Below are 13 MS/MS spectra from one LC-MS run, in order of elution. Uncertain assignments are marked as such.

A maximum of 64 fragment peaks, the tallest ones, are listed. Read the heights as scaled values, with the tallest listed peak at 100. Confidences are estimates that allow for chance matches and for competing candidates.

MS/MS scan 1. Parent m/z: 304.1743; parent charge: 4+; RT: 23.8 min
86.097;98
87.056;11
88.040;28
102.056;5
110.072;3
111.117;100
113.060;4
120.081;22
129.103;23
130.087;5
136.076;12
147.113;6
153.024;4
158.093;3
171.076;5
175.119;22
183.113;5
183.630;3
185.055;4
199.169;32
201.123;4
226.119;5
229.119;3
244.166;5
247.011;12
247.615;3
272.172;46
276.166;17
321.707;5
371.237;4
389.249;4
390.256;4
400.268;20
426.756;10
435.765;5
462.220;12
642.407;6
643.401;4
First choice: IDNEVNKKPR selected as M+1
ID confidence: 99%
Molecular formula: C51H89N17O17 | Calculated monoisotopic mass: 1211.6622 Da | Explained intensity: 48%
Peak labels: 175.12 [y1], 272.17 [y2], 400.27 [y3], 642.41 [y5], 321.71 [y5++], 371.24 [y6++], 435.77 [y7++], 229.12 [b2], 158.09 [y1-NH3], 426.76 [y7-H2O++], 201.12 [a2], 86.10 [immonium L/I], 87.06 [immonium N], 88.04 [immonium D], 102.06 [immonium E]

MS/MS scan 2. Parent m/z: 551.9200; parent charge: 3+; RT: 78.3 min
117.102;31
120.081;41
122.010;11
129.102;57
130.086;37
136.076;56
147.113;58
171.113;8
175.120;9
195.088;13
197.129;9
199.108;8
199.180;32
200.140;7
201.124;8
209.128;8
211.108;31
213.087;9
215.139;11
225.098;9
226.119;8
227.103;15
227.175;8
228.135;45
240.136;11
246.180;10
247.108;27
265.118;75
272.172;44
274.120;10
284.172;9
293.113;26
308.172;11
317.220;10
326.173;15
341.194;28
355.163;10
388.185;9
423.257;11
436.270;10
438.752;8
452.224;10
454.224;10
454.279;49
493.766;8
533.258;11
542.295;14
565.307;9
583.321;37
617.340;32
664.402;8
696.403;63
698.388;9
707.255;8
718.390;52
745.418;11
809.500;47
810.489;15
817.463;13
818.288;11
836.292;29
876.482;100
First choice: TPNSGTC(mmts)EVTYIGHK selected as M+1
ID confidence: 99%
Molecular formula: C69H109N19O24S2 | Calculated monoisotopic mass: 1651.7334 Da | Explained intensity: 34%
Peak labels: 147.11 [y1], 284.17 [y2], 341.19 [y3], 454.28 [y4], 617.34 [y5], 718.39 [y6], 817.46 [y7], 199.11 [b2], 707.26 [b7], 836.29 [b8], 129.10 [y1-H2O], 130.09 [y1-NH3], 436.27 [y4-H2O], 818.29 [b8-H2O], 171.11 [a2], 308.17 [IGH internal], 136.08 [immonium Y]

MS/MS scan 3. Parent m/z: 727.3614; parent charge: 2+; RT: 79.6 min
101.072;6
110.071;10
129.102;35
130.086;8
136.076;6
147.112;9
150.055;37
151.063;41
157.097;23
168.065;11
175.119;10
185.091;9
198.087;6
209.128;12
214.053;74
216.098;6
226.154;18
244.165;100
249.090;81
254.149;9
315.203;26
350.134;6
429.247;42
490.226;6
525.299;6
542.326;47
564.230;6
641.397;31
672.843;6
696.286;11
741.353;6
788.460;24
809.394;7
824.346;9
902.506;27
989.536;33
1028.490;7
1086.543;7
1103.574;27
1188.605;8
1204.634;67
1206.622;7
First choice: TM(ox)TNSNFVLNAPK selected as M+1
ID confidence: 99%
Molecular formula: C62H101N17O21S | Calculated monoisotopic mass: 1451.7079 Da | Explained intensity: 66%
Peak labels: 147.11 [y1], 244.17 [y2], 315.20 [y3], 429.25 [y4], 542.33 [y5], 641.40 [y6], 788.46 [y7], 902.51 [y8], 989.54 [y9], 1103.57 [y10], 1204.63 [y11], 249.09 [b2], 350.13 [b3], 129.10 [y1-H2O], 130.09 [y1-NH3], 226.15 [y2-H2O], 525.30 [y5-NH3], 1086.54 [y10-NH3], 185.09 [b2-CH4SO], 198.09 [TN-H2O internal], 216.10 [TN internal]

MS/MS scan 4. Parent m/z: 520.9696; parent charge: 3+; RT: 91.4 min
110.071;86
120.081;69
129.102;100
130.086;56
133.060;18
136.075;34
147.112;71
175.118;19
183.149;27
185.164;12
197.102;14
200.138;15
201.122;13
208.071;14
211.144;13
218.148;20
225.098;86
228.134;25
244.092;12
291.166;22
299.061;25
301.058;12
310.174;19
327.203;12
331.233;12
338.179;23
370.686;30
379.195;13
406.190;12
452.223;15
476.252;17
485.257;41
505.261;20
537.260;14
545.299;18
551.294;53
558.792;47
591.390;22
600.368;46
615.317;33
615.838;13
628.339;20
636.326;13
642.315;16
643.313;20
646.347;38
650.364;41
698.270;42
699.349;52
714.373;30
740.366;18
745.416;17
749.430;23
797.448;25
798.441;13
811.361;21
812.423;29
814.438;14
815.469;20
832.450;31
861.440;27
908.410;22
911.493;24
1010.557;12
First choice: RITSSTVSHFILAK selected as M+1
ID confidence: 99%
Molecular formula: C70H118N20O20 | Calculated monoisotopic mass: 1558.8831 Da | Explained intensity: 41%
Peak labels: 147.11 [y1], 218.15 [y2], 331.23 [y3], 591.39 [y5], 815.47 [y7], 545.30 [b5], 646.35 [b6], 745.42 [b7], 832.45 [b8], 485.26 [b9++], 558.79 [b10++], 129.10 [y1-H2O], 130.09 [y1-NH3], 200.14 [y2-H2O], 201.12 [y2-NH3], 798.44 [y7-NH3], 628.34 [b6-H2O], 814.44 [b8-H2O], 476.25 [b9-H2O++], 110.07 [immonium H], 120.08 [immonium F]

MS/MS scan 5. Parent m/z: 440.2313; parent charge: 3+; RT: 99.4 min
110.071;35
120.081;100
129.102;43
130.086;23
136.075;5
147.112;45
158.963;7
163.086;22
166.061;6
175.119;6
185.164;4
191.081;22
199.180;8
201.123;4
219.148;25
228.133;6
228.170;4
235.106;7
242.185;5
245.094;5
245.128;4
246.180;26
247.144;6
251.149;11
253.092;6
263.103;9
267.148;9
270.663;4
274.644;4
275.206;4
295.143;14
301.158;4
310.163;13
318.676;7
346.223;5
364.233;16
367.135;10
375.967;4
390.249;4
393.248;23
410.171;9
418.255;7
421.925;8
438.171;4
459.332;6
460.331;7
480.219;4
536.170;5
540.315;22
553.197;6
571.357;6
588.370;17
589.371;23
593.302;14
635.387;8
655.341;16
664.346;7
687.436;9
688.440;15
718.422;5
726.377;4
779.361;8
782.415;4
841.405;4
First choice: LIHNN(deam)ADFFVK
ID confidence: 90%
Also possible: LIHN(deam)NADFFVK (prob. 5%)
Positional isomers that this scan does not fully resolve.
Molecular formula: C62H91N15O17 | Calculated monoisotopic mass: 1317.6717 Da | Explained intensity: 65%
Peak labels, taking the likeliest candidate: 147.11 [y1], 246.18 [y2], 393.25 [y3], 540.32 [y4], 270.66 [y4++], 655.34 [y5], 726.38 [y6], 841.41 [y7], 364.23 [b3], 593.30 [b5], 779.36 [b7], 129.10 [y1-H2O], 130.09 [y1-NH3], 228.17 [y2-H2O], 346.22 [b3-H2O], 199.18 [a2], 219.15 [FV-CO internal], 235.11 [DF-CO internal], 247.14 [FV internal], 251.15 [IH internal], 263.10 [DF internal], 267.15 [FF-CO internal], 295.14 [FF internal], 367.14 [HNN(deam) internal], 410.17 [DFF internal], 438.17 [HNN(deam)A internal], 480.22 [IHNN(deam) internal], 110.07 [immonium H], 120.08 [immonium F]

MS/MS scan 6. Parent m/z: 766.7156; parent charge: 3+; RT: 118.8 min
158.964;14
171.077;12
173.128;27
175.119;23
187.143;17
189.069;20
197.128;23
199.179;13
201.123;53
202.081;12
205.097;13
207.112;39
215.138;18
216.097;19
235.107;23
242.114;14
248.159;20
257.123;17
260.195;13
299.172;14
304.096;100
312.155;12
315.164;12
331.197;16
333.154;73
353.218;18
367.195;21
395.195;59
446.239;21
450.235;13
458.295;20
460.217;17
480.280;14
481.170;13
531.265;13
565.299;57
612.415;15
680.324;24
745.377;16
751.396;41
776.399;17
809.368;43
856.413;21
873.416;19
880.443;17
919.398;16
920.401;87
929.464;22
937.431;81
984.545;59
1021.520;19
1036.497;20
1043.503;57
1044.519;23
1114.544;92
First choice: FGQILESATVNTVQEDGIM(ox)TK selected as M+1
ID confidence: 95%
Molecular formula: C98H161N25O36S | Calculated monoisotopic mass: 2296.1257 Da | Explained intensity: 37%
Peak labels: 248.16 [y2], 395.20 [y3], 565.30 [y5], 680.32 [y6], 809.37 [y7], 937.43 [y8], 1036.50 [y9], 205.10 [b2], 333.15 [b3], 446.24 [b4], 331.20 [y3-CH4SO], 920.40 [y8-NH3], 460.22 [y8-H2O++], 929.46 [b9-H2O], 299.17 [GQI internal], 315.16 [TVN internal]

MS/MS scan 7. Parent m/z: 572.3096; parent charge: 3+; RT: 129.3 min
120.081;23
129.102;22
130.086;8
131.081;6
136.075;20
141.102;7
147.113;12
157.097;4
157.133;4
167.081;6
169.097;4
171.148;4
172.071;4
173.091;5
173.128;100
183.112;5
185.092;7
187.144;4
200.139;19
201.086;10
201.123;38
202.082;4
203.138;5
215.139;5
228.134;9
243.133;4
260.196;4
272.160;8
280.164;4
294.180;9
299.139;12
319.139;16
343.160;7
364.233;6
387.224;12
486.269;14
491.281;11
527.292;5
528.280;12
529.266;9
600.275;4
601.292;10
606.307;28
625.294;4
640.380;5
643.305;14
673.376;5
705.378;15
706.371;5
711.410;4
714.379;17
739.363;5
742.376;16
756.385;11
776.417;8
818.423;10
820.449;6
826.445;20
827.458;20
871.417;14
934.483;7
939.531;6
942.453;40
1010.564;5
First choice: PAKELELNFSRPWK
ID confidence: 75%
Peak labels: 147.11 [y1], 673.38 [y5], 820.45 [y6], 934.48 [y7], 169.10 [b2], 129.10 [y1-H2O], 130.09 [y1-NH3], 280.16 [b3-NH3], 141.10 [a2], 120.08 [immonium F]

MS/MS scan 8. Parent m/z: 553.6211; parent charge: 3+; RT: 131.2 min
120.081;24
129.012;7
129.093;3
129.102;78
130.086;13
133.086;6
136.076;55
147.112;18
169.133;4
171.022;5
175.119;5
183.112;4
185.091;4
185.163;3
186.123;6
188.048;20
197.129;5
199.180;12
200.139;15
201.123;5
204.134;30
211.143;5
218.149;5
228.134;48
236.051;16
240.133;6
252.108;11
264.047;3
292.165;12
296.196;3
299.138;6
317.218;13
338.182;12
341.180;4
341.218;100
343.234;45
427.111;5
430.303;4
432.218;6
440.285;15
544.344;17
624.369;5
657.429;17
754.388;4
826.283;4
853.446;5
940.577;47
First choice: NC(mmts)YYKPSVLNLIGK selected as M+1
ID confidence: 99%
Molecular formula: C75H120N18O20S2 | Calculated monoisotopic mass: 1656.8368 Da | Explained intensity: 60%
Peak labels: 147.11 [y1], 204.13 [y2], 317.22 [y3], 430.30 [y4], 544.34 [y5], 657.43 [y6], 940.58 [y9], 264.05 [b2], 427.11 [b3], 129.10 [y1-H2O], 130.09 [y1-NH3], 186.12 [y2-H2O], 236.05 [a2], 341.22 [LNL internal], 440.29 [VLNL internal], 624.37 [PSVLNL internal], 136.08 [immonium Y]

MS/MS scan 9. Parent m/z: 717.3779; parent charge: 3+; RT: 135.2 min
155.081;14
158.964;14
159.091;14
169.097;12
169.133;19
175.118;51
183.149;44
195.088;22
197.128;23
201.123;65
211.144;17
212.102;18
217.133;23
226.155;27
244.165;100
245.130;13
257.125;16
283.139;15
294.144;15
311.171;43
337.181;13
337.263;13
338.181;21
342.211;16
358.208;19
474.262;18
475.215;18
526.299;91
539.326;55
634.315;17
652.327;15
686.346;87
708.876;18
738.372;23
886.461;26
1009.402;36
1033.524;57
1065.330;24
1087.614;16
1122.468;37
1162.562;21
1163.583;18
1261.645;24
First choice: HGPSFAQSHILQIVGFGEPK selected as M+1
ID confidence: 90%
Molecular formula: C99H149N27O27 | Calculated monoisotopic mass: 2148.1116 Da | Explained intensity: 19%
Peak labels: 244.17 [y2], 634.32 [y6], 1087.61 [y10], 195.09 [b2], 475.22 [b9++], 652.33 [b12++], 708.88 [b13++], 226.16 [y2-H2O]

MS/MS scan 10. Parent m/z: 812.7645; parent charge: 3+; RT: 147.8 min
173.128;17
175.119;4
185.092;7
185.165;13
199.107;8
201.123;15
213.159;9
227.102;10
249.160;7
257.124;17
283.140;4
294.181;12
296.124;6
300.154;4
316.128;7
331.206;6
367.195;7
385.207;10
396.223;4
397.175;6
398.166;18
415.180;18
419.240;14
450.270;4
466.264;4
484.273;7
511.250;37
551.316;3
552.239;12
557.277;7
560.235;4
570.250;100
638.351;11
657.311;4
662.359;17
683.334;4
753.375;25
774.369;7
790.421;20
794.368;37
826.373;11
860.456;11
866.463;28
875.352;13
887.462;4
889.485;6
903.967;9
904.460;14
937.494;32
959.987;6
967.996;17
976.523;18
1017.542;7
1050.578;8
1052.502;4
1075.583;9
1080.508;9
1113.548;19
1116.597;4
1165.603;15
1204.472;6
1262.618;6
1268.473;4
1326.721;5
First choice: SLTTVQSPPLESVVSVQGSVPFR + a sodium ion in place of a proton (+21.982 Da) (site open)
ID confidence: 90%
Peak labels: 175.12 [y1], 419.24 [y3], 662.36 [y6], 790.42 [y7], 889.49 [y8], 976.52 [y9], 1075.58 [y10], 860.46 [y16++], 903.97 [y17++], 968.00 [y18++], 1017.54 [y19++], 201.12 [b2], 1262.62 [b12], 385.21 [b4-H2O], 484.27 [b5-H2O], 173.13 [a2]

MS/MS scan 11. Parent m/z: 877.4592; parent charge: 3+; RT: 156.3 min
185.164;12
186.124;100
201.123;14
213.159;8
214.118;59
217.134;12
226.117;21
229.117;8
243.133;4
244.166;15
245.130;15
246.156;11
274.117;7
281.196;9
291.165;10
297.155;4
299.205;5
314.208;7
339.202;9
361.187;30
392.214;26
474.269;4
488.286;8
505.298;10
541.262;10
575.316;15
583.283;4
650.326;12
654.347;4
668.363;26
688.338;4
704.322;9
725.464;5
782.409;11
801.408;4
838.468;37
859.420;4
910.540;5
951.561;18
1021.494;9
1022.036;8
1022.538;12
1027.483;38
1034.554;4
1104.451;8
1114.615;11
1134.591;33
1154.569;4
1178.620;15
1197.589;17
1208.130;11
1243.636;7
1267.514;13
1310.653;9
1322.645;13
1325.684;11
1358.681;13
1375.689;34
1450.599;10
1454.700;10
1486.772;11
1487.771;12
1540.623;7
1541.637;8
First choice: NVFPQLSDLQKDEYLGIYITGSK selected as M+2
ID confidence: 99%
Molecular formula: C120H186N28O38 | Calculated monoisotopic mass: 2627.3483 Da | Explained intensity: 57%
Peak labels: 291.17 [y3], 392.21 [y4], 505.30 [y5], 668.36 [y6], 838.47 [y8], 951.56 [y9], 1114.62 [y10], 1358.68 [y12], 1486.77 [y13], 1022.04 [y18++], 1134.59 [y20++], 1208.13 [y21++], 214.12 [b2], 361.19 [b3], 186.12 [a2], 201.12 [LS internal], 217.13 [FP-CO internal], 226.12 [PQ internal], 229.12 [DL internal], 245.13 [FP internal], 339.20 [PQL internal], 541.26 [PQLSD internal], 654.35 [PQLSDL internal], 1022.54 [y18++ iso1], 1487.77 [y13 iso1]

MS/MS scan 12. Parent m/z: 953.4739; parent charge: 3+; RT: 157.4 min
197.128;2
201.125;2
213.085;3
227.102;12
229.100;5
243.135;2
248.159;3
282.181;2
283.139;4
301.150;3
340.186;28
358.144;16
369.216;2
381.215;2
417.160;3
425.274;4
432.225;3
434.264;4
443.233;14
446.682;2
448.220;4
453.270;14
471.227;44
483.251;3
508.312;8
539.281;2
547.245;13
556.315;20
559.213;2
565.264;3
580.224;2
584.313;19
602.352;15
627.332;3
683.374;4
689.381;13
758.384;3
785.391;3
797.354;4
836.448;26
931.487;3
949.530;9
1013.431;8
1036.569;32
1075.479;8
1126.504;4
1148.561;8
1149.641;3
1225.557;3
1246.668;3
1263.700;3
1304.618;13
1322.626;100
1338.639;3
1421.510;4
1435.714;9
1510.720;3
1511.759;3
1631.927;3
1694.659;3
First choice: SVDDYTSIEQSPSIANISIFSPASSLK selected as M+2
ID confidence: 55%
Also possible: SVDDYTSIEQ(deam)SPSIANISIFSPASSLK selected as M+1 (prob. 20%); SVDDYTSIEQSPSIAN(deam)ISIFSPASSLK selected as M+1 (prob. 10%)
The 1 Da shift has two readings: isotope or deamidation.
Peak labels, taking the likeliest candidate: 434.26 [y4], 602.35 [y6], 689.38 [y7], 836.45 [y8], 949.53 [y9], 1036.57 [y10], 1149.64 [y11], 1263.70 [y12], 1631.93 [y16], 417.16 [b4], 580.22 [b5], 1246.67 [y12-NH3], 483.25 [PSIAN internal]

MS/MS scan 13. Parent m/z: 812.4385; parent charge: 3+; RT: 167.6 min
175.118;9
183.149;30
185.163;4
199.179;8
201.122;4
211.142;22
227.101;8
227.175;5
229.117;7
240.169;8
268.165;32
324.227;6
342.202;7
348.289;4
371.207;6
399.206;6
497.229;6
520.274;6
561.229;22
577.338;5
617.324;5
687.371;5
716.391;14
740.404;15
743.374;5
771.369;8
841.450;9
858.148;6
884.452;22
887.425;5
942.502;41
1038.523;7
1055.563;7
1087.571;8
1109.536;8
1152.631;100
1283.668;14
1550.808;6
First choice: AAGM(ox)DVPIIPGIMPITTYAAFLR selected as M+1
ID confidence: 99%
Molecular formula: C112H180N26O30S2 | Calculated monoisotopic mass: 2433.2800 Da | Explained intensity: 79%
Peak labels: 175.12 [y1], 577.34 [y5], 740.40 [y6], 841.45 [y7], 942.50 [y8], 1055.56 [y9], 1152.63 [y10], 1283.67 [y11], 1550.81 [y14], 561.23 [b6], 771.37 [b8], 884.45 [b9], 1038.52 [b11], 497.23 [b6-CH4SO], 743.37 [a8], 183.15 [PI-CO internal], 199.18 [II-CO internal], 211.14 [PI internal], 227.18 [II internal], 268.17 [IPG internal], 324.23 [PII internal], 399.21 [PGIM internal]

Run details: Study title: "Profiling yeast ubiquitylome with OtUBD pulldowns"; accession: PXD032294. The biological material was derived from Saccharomyces cerevisiae. Recorded for this sample: material: whole cell lysate, affinity pulldown eluate; medium: YPD; time: mid-exponential phase. Enzyme: trypsin. Mass spectrometer used: Q Exactive.